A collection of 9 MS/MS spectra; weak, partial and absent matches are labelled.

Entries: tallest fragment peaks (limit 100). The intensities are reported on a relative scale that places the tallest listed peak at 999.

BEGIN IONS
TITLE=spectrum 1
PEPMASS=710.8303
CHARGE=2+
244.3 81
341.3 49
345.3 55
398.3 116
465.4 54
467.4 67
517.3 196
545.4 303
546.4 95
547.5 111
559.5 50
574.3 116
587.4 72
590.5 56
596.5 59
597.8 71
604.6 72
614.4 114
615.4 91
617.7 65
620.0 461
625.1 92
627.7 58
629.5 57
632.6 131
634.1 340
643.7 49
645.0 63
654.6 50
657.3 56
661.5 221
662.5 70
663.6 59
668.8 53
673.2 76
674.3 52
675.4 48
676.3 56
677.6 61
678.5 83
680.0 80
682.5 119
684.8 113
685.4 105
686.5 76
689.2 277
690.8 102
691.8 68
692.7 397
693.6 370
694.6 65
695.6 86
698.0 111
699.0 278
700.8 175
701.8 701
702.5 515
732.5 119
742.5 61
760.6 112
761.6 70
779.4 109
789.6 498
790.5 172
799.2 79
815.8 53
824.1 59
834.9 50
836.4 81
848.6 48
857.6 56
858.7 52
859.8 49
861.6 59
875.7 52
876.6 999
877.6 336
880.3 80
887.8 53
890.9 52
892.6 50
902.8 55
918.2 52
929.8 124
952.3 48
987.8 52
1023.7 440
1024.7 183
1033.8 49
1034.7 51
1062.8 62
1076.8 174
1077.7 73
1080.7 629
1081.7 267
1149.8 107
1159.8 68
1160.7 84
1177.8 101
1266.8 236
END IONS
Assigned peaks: y2 +PK at 244.3; y5 +SDT at 547.5; y6 +N at 661.5; y7 +A at 732.5; y8 +G at 789.6; y9 +S at 876.6; y10 +F at 1023.7; y11 +G at 1080.7; y12 +W at 1266.8; y12 2+ at 634.1; y13 2+ +P at 682.5; b3 +GPW at 341.3; b4 +G at 398.3; b5 +F at 545.4; b6 +S at 632.6; b8 +GA at 760.6; b11 +NSD at 1076.8; b12 +T at 1177.8; b6-H2O at 614.4; b8-H2O at 742.5; b9-NH3 at 857.6; b12-NH3 at 1160.7; a5 at 517.3; parent-H2O 2+ at 701.8; b5 13C at 546.4; y6 13C at 662.5; b8 13C at 761.6; y8 13C at 790.5; y9 13C at 877.6; y10 13C at 1024.7; b11 13C at 1077.7; y11 13C at 1081.7
Sequence: GPWGFSGANSDTPK
P(correct): 0.99
Matched intensity: 52%
Backbone bonds with an ion: 11 of 13
Measured neutral mass: 1419.646 Da

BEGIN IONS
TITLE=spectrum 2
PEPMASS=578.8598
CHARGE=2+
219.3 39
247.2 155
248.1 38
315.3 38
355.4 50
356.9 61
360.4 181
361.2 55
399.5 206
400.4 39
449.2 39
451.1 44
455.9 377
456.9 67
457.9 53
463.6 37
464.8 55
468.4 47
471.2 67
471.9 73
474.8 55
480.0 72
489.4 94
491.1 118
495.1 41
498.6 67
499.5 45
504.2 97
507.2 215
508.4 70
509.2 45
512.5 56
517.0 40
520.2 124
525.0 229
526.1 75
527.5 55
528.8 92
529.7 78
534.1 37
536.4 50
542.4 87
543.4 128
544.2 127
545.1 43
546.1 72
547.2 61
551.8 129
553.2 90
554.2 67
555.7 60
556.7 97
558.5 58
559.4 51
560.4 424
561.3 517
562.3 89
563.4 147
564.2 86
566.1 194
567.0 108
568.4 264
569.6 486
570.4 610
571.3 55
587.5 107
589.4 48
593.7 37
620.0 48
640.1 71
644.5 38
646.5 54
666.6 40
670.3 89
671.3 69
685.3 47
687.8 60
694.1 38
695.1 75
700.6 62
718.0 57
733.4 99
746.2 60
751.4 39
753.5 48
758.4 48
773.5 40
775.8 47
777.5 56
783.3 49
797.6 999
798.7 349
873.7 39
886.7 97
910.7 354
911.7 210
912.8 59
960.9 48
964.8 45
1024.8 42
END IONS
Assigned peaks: y5 at 587.5; y6 +L at 700.6; y7 +P at 797.6; y7 2+ at 399.5; y8 +L at 910.7; y8 2+ at 455.9; b2 +FV at 247.2; b3 +L at 360.4; b9-H2O at 964.8; a2 at 219.3; parent-H2O 2+ at 569.6; b3 13C at 361.2; y7 13C at 798.7; y8 13C at 911.7
Sequence: FVLPLIEGLR
P(correct): 0.80
Not ruled out: another sequence or form [0.20]
Measured neutral mass: 1155.705 Da

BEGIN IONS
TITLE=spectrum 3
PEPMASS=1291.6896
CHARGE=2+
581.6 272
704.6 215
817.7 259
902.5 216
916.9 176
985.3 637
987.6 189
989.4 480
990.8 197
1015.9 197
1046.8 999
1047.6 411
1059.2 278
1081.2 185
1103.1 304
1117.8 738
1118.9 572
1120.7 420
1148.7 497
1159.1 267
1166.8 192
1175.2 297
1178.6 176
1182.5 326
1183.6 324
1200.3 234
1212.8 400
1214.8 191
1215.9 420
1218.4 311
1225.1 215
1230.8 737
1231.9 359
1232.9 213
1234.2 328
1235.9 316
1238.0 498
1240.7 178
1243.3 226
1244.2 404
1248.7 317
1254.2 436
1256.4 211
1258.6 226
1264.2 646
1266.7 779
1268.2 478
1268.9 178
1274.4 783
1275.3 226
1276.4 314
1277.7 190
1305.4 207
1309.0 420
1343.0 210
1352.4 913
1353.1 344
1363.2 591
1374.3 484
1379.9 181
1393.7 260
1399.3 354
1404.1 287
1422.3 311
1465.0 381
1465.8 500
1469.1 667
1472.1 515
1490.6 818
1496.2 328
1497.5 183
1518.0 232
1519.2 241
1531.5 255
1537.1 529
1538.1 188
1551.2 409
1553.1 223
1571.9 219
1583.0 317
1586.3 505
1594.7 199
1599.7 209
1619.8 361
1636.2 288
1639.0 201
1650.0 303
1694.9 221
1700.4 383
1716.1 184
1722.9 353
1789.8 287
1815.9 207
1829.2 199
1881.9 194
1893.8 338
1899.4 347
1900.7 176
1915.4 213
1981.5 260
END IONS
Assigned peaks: y6 at 704.6; y7 +L at 817.7; y9 +GD at 989.4; y10 +G at 1046.8; y11 +A at 1117.8; y12 +L at 1230.8; y14 +QI at 1472.1; y18 at 1899.4; y24 2+ at 1256.4; b14 at 1465.8; b15 +A at 1537.1; y10 13C at 1047.6; y11 13C at 1118.9; y12 13C at 1231.9; b15 13C at 1538.1
Sequence: AIEVSALAQDLQILAGGDLTEIGER
P(correct): 0.90
Matched intensity: 20%
Backbone bonds with an ion: 9 of 24
Measured neutral mass: 2581.365 Da

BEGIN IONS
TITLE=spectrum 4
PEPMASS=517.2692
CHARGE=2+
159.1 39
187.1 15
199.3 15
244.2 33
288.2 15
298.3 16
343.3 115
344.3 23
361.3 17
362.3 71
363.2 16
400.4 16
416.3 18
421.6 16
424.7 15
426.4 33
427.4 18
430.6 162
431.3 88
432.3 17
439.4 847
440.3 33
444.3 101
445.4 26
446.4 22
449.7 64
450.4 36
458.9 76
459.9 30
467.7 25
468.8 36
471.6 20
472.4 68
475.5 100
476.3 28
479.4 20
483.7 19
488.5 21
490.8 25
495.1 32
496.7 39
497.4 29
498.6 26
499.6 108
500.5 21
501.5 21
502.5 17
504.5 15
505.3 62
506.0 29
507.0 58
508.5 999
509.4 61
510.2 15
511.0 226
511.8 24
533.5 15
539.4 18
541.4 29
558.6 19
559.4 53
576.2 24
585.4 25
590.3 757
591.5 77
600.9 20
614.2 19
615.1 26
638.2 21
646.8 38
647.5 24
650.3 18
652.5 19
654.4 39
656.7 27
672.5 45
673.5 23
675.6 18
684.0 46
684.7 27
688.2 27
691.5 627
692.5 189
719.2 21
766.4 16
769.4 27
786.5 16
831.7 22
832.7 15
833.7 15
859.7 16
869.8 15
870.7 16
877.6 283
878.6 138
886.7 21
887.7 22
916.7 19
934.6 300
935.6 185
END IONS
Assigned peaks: y3 +NTK at 362.3; y4 +L at 475.5; y5 +D at 590.3; y6 +T at 691.5; y7 +W at 877.6; y7 2+ at 439.4; y8 +G at 934.6; b3 +VGW at 343.3; b4 +T at 444.3; b5 +D at 559.4; b6 +L at 672.5; b8 +NT at 887.7; y7-H2O 2+ at 430.6; b4-H2O at 426.4; b5-H2O at 541.4; b6-H2O at 654.4; parent-H2O 2+ at 508.5; immonium W at 159.1; y3 13C at 363.2; b4 13C at 445.4; y4 13C at 476.3; y5 13C at 591.5; y6 13C at 692.5; y7 13C at 878.6; y8 13C at 935.6
Sequence: VGWTDLNTK
P(correct): 0.99
Matched intensity: 70%
Backbone bonds with an ion: 7 of 8
Measured neutral mass: 1032.524 Da

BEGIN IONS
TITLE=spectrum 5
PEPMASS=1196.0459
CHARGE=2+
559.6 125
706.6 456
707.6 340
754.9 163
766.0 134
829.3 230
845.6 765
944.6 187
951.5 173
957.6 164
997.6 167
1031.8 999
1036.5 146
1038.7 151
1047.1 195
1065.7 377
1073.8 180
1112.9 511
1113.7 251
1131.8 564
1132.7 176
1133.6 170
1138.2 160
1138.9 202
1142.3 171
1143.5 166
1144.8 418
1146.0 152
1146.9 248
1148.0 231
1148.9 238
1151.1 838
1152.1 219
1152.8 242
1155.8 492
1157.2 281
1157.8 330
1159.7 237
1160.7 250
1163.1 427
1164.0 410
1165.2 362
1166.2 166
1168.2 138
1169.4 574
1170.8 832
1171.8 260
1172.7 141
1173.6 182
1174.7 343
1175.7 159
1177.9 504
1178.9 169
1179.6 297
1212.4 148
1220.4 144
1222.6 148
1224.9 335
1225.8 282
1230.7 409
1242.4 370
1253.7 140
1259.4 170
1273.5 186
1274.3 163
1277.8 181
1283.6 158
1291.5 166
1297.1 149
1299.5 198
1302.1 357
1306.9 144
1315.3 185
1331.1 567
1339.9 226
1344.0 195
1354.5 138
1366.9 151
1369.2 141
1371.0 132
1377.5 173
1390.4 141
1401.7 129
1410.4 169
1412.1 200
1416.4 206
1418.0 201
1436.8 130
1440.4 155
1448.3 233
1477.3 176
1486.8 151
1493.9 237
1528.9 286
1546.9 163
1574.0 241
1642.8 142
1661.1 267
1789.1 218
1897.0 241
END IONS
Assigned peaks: y7 at 559.6; y11 at 845.6; y13 +SV at 1031.8; y16 +GNV at 1302.1; y19 +GGA at 1486.8; y20 +S at 1574.0; y22 +QS at 1789.1; y25 2+ +SSL at 1038.7; y27 2+ +DA at 1131.8; b17 at 1546.9; b12-NH3 at 1073.8; b17-H2O at 1528.9; y12 or b10-H2O at 944.6; y21 or b19 at 1661.1
Sequence: EDASSLQSSGGAGNVSVGGGDGGGGGVR
P(correct): 0.98
Matched intensity: 18%
Backbone bonds with an ion: 9 of 27
Measured neutral mass: 2390.077 Da

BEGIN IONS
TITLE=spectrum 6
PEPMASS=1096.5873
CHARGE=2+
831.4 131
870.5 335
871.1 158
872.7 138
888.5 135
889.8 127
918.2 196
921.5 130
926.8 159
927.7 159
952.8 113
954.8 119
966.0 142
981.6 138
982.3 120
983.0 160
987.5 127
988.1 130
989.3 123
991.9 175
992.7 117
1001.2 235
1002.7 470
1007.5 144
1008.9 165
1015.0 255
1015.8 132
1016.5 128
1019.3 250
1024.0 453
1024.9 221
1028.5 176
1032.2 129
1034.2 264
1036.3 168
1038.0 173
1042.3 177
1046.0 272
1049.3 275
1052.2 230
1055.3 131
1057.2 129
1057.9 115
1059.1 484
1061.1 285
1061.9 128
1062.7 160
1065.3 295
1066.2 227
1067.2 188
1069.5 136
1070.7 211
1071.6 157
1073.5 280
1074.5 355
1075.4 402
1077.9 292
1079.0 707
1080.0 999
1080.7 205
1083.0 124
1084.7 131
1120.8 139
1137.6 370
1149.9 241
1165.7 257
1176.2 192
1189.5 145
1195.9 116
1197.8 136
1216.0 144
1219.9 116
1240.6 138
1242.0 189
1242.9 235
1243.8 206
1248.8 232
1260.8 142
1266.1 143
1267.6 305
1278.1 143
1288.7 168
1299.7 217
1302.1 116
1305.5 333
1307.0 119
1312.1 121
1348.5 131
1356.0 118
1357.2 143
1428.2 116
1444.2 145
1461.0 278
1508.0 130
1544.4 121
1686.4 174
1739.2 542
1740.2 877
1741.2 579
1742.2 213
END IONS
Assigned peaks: y15 at 1739.2
Sequence: VGALLPESALYSQLLEFEGR
P(correct): 0.60
Not ruled out: another sequence or form [0.40]
Measured neutral mass: 2191.160 Da

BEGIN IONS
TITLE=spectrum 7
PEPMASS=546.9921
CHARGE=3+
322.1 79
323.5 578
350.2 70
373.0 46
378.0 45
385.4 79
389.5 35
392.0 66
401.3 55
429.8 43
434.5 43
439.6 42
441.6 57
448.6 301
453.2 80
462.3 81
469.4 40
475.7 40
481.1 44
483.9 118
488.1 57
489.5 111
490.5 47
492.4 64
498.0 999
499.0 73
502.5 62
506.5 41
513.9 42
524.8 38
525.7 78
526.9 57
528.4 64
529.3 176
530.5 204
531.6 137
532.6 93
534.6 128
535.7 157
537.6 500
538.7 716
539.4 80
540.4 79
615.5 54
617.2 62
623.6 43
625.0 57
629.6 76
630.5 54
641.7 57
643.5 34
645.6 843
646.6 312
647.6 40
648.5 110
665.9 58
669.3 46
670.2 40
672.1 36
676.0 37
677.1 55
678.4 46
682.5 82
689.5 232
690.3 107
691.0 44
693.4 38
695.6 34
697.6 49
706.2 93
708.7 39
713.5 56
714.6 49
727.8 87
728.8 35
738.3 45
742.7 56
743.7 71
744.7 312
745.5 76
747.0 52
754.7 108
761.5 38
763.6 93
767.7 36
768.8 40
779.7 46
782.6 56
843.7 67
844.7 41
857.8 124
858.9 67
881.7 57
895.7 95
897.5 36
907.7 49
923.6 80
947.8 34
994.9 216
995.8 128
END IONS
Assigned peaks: y5 at 645.6; y5 2+ at 323.5; y6 +V at 744.7; y7 +L at 857.8; b7 at 782.6; b8 +L at 895.7; b8 2+ at 448.6; b9 +V at 994.9; b9 2+ at 498.0; y4-H2O at 530.5; b5-NH3 at 539.4; b10-H2O 2+ at 537.6; y5 13C at 646.6; y6 13C at 745.5; y7 13C at 858.9; b9 13C at 995.8
Sequence: AIKENPELVPFLLR
P(correct): 0.70
Not ruled out: another sequence or form [0.30]
Measured neutral mass: 1637.954 Da

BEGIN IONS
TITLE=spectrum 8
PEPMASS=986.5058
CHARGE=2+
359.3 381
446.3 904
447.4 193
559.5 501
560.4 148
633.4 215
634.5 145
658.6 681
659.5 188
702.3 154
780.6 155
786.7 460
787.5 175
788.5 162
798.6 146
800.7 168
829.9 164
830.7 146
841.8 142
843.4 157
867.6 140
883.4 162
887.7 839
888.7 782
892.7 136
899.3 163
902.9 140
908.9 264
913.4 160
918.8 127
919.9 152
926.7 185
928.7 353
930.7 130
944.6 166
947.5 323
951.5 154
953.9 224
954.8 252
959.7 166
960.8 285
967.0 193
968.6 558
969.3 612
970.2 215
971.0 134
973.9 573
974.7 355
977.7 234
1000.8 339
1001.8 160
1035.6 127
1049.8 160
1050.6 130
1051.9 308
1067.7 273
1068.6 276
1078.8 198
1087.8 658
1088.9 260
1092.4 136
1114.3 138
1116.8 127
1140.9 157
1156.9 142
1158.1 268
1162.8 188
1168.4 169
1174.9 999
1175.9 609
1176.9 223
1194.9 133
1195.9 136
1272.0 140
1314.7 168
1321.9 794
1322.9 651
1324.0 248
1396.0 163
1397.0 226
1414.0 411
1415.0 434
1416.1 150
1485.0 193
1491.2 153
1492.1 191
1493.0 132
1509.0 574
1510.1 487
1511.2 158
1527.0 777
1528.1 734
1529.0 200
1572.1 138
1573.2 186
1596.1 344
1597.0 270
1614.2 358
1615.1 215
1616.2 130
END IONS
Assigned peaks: y3 +PSR at 359.3; y4 +S at 446.3; y5 +L at 559.5; y6 +V at 658.6; y7 +Q at 786.7; y8 +T at 887.7; y9 +L at 1000.8; y10 +S at 1087.8; y11 +S at 1174.9; y12 +F at 1321.9; y13 +Y at 1485.0; y14 +S at 1572.1; b7 at 798.6; b12 at 1314.7; b13 +V at 1414.0; b14 +L at 1527.0; y11-H2O at 1156.9; b6-H2O at 633.4; b7-H2O at 780.6; b8-H2O at 867.6; b10-H2O at 1067.7; b13-H2O at 1396.0; parent-H2O 2+ at 977.7; y4 13C at 447.4; y5 13C at 560.4; y6 13C at 659.5; y7 13C at 787.5; y9 13C at 1001.8; y10 13C at 1088.9; y11 13C at 1175.9; y12 13C at 1322.9; b13 13C at 1415.0; b14 13C at 1528.1
Sequence: LGTESYFSSLTQVLSPSR
P(correct): 0.99
Matched intensity: 47%
Backbone bonds with an ion: 12 of 17
Measured neutral mass: 1970.997 Da

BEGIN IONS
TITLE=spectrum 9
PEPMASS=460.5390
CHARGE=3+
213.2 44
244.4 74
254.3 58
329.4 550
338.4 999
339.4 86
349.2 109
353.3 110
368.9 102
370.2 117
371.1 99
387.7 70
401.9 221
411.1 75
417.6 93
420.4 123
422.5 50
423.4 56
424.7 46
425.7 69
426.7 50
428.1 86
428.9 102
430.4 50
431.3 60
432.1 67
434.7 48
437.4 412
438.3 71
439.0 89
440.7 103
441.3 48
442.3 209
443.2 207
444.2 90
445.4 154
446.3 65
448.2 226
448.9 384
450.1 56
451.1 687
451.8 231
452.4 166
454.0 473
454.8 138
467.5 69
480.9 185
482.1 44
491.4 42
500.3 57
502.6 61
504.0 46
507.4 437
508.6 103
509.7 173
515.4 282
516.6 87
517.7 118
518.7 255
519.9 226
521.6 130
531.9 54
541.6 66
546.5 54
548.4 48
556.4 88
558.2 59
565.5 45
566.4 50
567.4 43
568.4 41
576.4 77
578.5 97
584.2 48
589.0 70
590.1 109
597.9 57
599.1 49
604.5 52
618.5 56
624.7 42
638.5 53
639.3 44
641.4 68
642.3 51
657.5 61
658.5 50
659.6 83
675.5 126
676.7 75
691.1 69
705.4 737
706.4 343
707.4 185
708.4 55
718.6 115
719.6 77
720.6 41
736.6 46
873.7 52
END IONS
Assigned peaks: y3 +SSR at 349.2; y4 +A at 420.4; y5 +S at 507.4; y6 +A at 578.5; y7 +P at 675.5; y7 2+ at 338.4; b5 at 576.4; b6 +E at 705.4; b6 2+ at 353.3; b7 2+ +P at 401.9; b8 2+ +A at 437.4; b9 2+ +S at 480.9; y5 13C at 508.6; b6 13C at 706.4
Sequence: HM[+15.9949]FSGEPASASSR
P(correct): 0.99
Matched intensity: 31%
Backbone bonds with an ion: 6 of 12
Measured neutral mass: 1378.595 Da

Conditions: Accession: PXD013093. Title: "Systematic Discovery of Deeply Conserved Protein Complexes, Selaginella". The sample was taken from Selaginella moellendorffii. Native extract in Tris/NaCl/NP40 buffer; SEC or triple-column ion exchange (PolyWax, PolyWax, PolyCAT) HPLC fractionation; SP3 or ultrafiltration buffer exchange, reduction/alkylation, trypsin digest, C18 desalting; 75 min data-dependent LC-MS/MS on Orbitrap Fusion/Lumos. Proteolytic enzyme: trypsin. The spectra were recorded on Orbitrap Fusion Lumos. MS2 resolution: low (0.5 m/z tolerance).